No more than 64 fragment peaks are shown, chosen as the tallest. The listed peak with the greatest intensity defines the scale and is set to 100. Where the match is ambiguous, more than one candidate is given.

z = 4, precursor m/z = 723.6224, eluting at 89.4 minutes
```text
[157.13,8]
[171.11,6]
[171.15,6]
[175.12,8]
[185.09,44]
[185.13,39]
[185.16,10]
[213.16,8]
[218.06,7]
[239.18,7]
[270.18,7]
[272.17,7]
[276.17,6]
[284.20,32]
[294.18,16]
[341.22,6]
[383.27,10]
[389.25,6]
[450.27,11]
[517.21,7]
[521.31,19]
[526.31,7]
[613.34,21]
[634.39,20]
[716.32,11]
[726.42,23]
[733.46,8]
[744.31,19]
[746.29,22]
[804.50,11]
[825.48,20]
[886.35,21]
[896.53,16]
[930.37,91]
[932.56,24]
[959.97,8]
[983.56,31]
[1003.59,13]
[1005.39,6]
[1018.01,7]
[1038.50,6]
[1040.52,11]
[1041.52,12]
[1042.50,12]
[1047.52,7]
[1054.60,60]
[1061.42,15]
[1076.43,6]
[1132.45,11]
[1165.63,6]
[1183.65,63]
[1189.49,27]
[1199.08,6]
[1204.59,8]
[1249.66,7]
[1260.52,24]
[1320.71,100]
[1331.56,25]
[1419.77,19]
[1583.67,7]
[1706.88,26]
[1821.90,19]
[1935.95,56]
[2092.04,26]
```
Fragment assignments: y1 = 175.12, y2 = 276.17, y3 = 389.25, y4 = 526.31, y5 = 613.34, y6 = 726.42, y7 = 825.48, y8 = 896.53, y9 = 983.56, y10 = 1054.60, y11 = 1183.65, y12 = 1320.71, y13 = 1419.77, y16 = 1706.88, y17 = 1821.90, y18 = 1935.95, y19++ = 1018.01, y20 = 2092.04, b2 = 185.13, b3 = 284.20, b4 = 383.27, y11-H2O = 1165.63, y18-NH3++ = 959.97, a2 = 157.13, internal AV = 171.11, internal VL-CO = 185.16, internal VL = 213.16, internal GC(+57.02) = 218.06, internal AVV = 270.18
Candidates, best first:
1. IAVVLSGC(+57.02)GVNDGTEVHEASAVLSHITR (very high, 99%)
Modified residues: carbamidomethylation on C8
Molecular formula: C122H203N37O42S
Explained intensity: 54%
Bond coverage: 21 of 27
Protein: Uncharacterized protein (g.25157, A0A1B6EMT4)
Residues: 31-58
Observed mass: 2890.460 Da
Termini: one end was not made by the enzyme
Residues whose order the peaks leave open: I1-A2, L5-C8, G13-E15

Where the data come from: Protein cleavage by trypsin. The mass spectrometer was Orbitrap Fusion Lumos.